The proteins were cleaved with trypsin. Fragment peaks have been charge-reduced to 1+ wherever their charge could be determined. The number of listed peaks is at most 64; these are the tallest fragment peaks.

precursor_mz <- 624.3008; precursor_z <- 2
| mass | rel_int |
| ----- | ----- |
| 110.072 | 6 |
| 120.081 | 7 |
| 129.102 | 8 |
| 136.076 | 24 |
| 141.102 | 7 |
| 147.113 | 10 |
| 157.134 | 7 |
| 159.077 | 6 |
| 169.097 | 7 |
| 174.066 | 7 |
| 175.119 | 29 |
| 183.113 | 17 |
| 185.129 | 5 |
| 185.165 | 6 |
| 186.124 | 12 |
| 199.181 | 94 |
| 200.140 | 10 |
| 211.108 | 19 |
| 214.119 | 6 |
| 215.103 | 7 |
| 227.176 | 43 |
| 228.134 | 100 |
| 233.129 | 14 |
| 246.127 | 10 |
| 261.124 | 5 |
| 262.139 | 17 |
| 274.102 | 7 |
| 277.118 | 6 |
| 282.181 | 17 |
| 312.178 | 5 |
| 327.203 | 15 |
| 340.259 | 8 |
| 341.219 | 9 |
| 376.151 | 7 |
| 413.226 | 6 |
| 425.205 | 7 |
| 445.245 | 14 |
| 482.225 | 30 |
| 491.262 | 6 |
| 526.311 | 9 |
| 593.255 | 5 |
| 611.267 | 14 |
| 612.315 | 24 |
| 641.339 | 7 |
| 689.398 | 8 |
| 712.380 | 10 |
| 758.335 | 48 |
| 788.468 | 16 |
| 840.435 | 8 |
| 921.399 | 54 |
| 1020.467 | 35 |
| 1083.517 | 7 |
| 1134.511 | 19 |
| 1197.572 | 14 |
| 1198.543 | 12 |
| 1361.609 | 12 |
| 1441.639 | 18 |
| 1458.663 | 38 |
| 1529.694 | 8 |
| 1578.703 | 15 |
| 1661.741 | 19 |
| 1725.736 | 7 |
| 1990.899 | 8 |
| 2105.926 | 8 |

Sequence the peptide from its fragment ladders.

The precursor sits at m/z 624.3008 with charge 2+, so the neutral mass is 1246.587 Da.

Start at 19.018 (water plus a proton) and follow the y series from the C-terminus:
y1 147.113: +128.095 = K
y2 262.139: +115.026 = D
y3 425.205: +163.066 = Y
y4 482.225: +57.020 = G
y5 611.267: +129.042 = E
y6 758.335: +147.068 = F
y7 921.399: +163.064 = Y
y8 1020.467: +99.068 = V
y9 1134.511: +114.044 = N
Last y -> MH+ (whole peptide): 113.08 = L/I

b ladder, read from the N-terminal end, beginning with a proton (1.007):
b2 228.134: +227.127 = perhaps A + R, or L/I + N, or Q + V (order unknown)
b3 327.203: +99.069 = V

The peptide in the match is INVYFEGYDK, at 1246.587 Da by calculation. Note that the steps do not separate L from I.

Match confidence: 0.99
Fragment assignments:
| m/z | ion |
|---|---|
| 147.11 | y1 +K |
| 262.14 | y2 +D |
| 425.21 | y3 +Y |
| 482.23 | y4 +G |
| 611.27 | y5 +E |
| 758.34 | y6 +F |
| 921.40 | y7 +Y |
| 1020.47 | y8 +V |
| 1134.51 | y9 +N |
| 228.13 | b2 +IN |
| 327.20 | b3 +V |
| 129.10 | y1-H2O |
| 593.26 | y5-H2O |
| 211.11 | b2-NH3 |
| 200.14 | a2 |
| 120.08 | immonium F |
| 136.08 | immonium Y |